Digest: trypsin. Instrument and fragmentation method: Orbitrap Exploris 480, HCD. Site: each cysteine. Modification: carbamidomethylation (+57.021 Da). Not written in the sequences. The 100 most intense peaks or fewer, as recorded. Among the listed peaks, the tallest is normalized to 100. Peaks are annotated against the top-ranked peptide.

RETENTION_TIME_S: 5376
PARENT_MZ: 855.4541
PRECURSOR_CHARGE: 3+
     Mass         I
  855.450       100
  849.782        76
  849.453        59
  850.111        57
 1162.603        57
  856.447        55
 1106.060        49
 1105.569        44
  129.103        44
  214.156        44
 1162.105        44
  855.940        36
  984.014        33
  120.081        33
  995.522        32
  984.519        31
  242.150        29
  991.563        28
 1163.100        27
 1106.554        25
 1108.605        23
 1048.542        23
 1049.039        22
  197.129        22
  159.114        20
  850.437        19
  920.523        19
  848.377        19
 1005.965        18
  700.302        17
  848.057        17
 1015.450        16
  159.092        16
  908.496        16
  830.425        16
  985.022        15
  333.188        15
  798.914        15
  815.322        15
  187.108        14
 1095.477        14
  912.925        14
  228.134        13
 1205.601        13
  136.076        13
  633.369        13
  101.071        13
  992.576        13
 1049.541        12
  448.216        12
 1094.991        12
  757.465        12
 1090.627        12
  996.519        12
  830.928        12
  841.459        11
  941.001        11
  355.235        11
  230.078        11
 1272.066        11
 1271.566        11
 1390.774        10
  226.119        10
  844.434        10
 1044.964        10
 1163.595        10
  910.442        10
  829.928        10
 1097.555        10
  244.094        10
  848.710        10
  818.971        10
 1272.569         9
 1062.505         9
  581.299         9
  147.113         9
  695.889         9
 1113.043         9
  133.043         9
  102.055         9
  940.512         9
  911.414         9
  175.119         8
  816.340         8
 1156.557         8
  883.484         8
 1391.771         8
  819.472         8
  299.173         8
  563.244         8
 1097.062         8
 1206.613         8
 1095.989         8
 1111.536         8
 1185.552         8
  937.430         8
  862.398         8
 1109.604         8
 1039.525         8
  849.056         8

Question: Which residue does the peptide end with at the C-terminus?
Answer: K, lysine.

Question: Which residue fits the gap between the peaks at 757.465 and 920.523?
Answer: The match is tyrosine (Y): gap 163.058, residue mass 163.063.

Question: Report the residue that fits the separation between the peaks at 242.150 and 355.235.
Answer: The spacing comes out at 113.085. That corresponds to leucine or isoleucine (L/I), residue mass 113.084.

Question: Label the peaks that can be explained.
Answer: 147.113 = y1; 159.114 = y3 2+; 757.465 = y7; 920.523 = y8; 991.563 = y9; 1090.627 = y10; 1390.774 = y13; 695.889 = y13 2+; 818.971 = y15 2+; 883.484 = y16 2+; 940.512 = y17 2+; 984.014 = y18 2+; 1048.542 = y19 2+; 1105.569 = y20 2+; 1162.105 = y21 2+; 242.150 = b2; 355.235 = b3; 129.103 = y1-H2O; 1039.525 = y19-H2O 2+; 1097.062 = y20-NH3 2+; 581.299 = b5-NH3; 910.442 = b8-H2O; 911.414 = b8-NH3; 1156.557 = b10-H2O; 101.071 = a1; 214.156 = a2; 849.453 = prec-H2O 3+; 855.450 = prec 3+; 228.134 = internal LN; 244.094 = internal NE; 299.173 = internal QGL; 102.055 = Imm-E; 120.081 = Imm-F; 136.076 = Imm-Y; 819.472 = y15 2+ M+1; 849.782 = prec-H2O 3+ M+1; 850.111 = prec-H2O 3+ M+2; 984.519 = y18 2+ M+1; 985.022 = y18 2+ M+2; 1049.039 = y19 2+ M+1; 1049.541 = y19 2+ M+2; 1097.555 = y20-NH3 2+ M+1; 1162.603 = y21 2+ M+1; 1163.100 = y21 2+ M+2; 1163.595 = y21 2+ M+3; 1391.771 = y13 M+1

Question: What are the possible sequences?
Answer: QLLNESNEFVGDKVAYALQQGLK [near certain, 99%]

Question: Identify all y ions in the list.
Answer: y1, y3, y7, y8, y9, y10, y13, y15, y16, y17, y18, y19, y20 and y21.

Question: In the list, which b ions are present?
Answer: b2 and b3.

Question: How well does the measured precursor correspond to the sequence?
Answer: That is an error of +4.8 ppm, since the calculated m/z is 855.4500.